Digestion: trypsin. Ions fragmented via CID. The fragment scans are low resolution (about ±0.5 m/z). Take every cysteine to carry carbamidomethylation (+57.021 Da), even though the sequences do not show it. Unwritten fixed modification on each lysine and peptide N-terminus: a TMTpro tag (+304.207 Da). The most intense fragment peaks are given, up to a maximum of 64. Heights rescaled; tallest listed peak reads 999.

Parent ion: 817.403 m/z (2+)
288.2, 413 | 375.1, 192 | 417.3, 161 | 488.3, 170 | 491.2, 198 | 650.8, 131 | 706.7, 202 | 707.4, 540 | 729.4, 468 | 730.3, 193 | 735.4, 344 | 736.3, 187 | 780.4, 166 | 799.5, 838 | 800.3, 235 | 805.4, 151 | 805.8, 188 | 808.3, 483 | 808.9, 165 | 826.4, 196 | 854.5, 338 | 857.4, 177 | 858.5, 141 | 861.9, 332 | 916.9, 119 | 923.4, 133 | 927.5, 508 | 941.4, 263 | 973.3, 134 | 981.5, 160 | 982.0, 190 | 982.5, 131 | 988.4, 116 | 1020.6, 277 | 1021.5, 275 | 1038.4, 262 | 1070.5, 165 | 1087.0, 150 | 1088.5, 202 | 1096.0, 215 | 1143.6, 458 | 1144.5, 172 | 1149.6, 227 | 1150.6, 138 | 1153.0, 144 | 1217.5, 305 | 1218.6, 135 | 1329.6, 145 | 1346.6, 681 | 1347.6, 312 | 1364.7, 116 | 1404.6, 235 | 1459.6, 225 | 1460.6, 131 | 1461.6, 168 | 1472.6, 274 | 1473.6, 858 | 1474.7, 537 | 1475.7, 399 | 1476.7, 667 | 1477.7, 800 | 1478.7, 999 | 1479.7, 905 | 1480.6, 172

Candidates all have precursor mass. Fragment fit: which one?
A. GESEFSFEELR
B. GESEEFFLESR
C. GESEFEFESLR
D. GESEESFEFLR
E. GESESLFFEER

GESEFSFEELR, choice A. Number of matched b and y ions: 13 for A, 5 for B, 10 for C, 9 for D and 5 for E.

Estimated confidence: 0.99
Fragment assignments:
288.2 y2
417.3 y3
780.4 y6
927.5 y7
1143.6 y9
491.2 b2
707.4 b4
854.5 b5
941.4 b6
1088.5 b7
1217.5 b8
1346.6 b9
1459.6 b10
923.4 b6-H2O
1070.5 b7-H2O
808.3 prec-H2O^2
1144.5 y9 M+1
1218.6 b8 M+1
1347.6 b9 M+1
1460.6 b10 M+1